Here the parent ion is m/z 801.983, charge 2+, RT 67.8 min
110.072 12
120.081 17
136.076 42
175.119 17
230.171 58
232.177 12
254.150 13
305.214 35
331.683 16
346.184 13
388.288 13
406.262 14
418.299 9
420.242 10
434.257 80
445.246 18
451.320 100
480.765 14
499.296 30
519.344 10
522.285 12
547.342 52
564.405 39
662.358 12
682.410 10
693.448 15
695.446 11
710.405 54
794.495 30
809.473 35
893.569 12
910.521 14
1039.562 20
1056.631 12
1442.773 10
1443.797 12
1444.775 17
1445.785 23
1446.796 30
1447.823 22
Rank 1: [TMTpro]-EIYVTELK[TMTpro]
Certainty: 99%
Elemental formula: C62[13C]14H125N11[15N]4O21 | Calculated monoisotopic mass: 1601.9526 Da | Share of listed intensity explained: 59% | Bonds covered: 7 of 7 | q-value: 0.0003 | Measured neutral mass: 1601.951 Da
Fragment assignments:
110.072 12 unassigned
120.081 17 unassigned
136.076 42 imm. Y
175.119 17 unassigned
230.171 58 unassigned
232.177 12 unassigned
254.150 13 unassigned
305.214 35 whole tag
331.683 16 unassigned
346.184 13 unassigned
388.288 13 unassigned
406.262 14 a1
418.299 9 unassigned
420.242 10 unassigned
434.257 80 b1
445.246 18 unassigned
451.320 100 y1
480.765 14 unassigned
499.296 30 unassigned
519.344 10 a2
522.285 12 unassigned
547.342 52 b2
564.405 39 y2
662.358 12 unassigned
682.410 10 a3
693.448 15 y3
695.446 11 unassigned
710.405 54 b3
794.495 30 y4
809.473 35 b4
893.569 12 y5
910.521 14 b5
1039.562 20 b6
1056.631 12 y6
1442.773 10 unassigned
1443.797 12 unassigned
1444.775 17 unassigned
1445.785 23 unassigned
1446.796 30 unassigned
1447.823 22 unassigned

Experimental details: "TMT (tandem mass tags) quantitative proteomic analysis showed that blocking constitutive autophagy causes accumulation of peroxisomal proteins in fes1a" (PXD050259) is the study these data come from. Taxon: Arabidopsis thaliana. The sample was digested using trypsin. For these measurements the instrument was Q Exactive HF and fragmentation was done by HCD.